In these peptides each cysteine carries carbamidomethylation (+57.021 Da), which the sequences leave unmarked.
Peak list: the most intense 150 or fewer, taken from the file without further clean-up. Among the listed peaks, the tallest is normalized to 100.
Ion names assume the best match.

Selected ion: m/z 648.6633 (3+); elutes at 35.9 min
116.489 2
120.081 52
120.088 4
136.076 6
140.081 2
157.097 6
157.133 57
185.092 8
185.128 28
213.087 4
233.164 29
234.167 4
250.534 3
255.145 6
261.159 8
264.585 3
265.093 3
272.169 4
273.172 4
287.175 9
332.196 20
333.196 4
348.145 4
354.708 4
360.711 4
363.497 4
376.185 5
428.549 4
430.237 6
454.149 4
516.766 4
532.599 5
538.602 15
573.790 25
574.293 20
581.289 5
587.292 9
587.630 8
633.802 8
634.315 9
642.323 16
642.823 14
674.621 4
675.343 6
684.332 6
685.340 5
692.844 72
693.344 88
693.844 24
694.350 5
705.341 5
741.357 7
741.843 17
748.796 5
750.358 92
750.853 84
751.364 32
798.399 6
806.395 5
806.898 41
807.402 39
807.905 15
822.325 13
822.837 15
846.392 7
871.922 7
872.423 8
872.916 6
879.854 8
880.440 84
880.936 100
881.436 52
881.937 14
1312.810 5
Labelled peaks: y2 = 272.169, y9^2 = 516.766, y10^2 = 573.790, y11^2 = 642.323, y12^2 = 692.844, y13^2 = 750.358, y14^2 = 806.898, y15^2 = 880.440, y15^3 = 587.292, b2 = 185.128, b3 = 332.196, y2-17 = 255.145, y11-17^2 = 633.802, y12-17^2 = 684.332, y13-18^2 = 741.357, y13-17^2 = 741.843, y15-17^2 = 871.922, a2 = 157.133, internal IF-28 = 233.164, internal IF = 261.159, internal FID = 376.185, imm F = 120.081, internal IF-28 M+1 = 234.167, y10^2 M+1 = 574.293, y15^3 M+1 = 587.630, y11^2 M+1 = 642.823, y12^2 M+1 = 693.344, y12^2 M+2 = 693.844, y12^2 M+3 = 694.350, y13^2 M+1 = 750.853, y14^2 M+1 = 807.402, y14^2 M+2 = 807.905, y15-17^2 M+1 = 872.423, y15^2 M+1 = 880.936, y15^2 M+2 = 881.436, y15^2 M+3 = 881.937
What it could be:
  AIFIDTHNRNSGAFQPR, near certain, 99%
Mass error: -4.2 ppm
Backbone bonds with an ion: 8 of 16
Stretches of unproven order: A1-I2, R9-Q15, P16-R17

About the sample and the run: The origin of the sample is Homo sapiens. The protein sample was treated with trypsin for digestion. The experiment used HCD for fragmentation.